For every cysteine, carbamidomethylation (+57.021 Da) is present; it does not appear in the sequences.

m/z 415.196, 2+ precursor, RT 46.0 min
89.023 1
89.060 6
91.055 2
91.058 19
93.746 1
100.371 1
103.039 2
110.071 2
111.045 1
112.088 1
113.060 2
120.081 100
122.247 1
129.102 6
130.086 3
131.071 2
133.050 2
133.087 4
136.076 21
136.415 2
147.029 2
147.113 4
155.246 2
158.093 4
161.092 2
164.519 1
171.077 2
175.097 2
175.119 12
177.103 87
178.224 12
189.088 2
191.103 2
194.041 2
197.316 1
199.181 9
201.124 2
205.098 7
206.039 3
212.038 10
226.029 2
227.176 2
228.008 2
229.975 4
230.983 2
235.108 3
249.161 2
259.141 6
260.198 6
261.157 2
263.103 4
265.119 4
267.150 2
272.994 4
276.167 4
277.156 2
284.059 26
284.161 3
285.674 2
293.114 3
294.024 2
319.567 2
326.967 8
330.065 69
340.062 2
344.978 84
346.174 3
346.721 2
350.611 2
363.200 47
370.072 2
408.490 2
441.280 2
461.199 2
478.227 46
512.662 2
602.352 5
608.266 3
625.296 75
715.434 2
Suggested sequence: GFFDSTR (prob. 0.99)
Mods: none
Formula: C37H52N10O12
Monoisotopic mass: 828.3766 Da
Backbone bonds with an ion: 5 of 6
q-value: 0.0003
Source protein: Polyadenylate-binding protein-interacting protein 1, putative (PBANKA_0939600, A0A509AJ49)
Position in protein: 2498-2504
Labelled peaks: 175.12 y1 +R; 276.17 y2 +T; 363.20 y3 +S; 478.23 y4 +D; 625.30 y5 +F; 205.10 b2 +GF; 158.09 y1-NH3; 259.14 y2-NH3; 346.17 y3-NH3; 461.20 y4-NH3; 608.27 y5-NH3; 177.10 a2; 161.09 internal ST-CO; 171.08 internal ST-H2O; 189.09 internal ST; 235.11 internal FD-CO; 263.10 internal FD; 112.09 immonium R-NH3; 120.08 immonium F

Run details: The sample under study is from Plasmodium berghei ANKA. Experimental condition: strain: ANKA. Digest: trypsin. Tandem mass spectra were obtained on Orbitrap Fusion Lumos.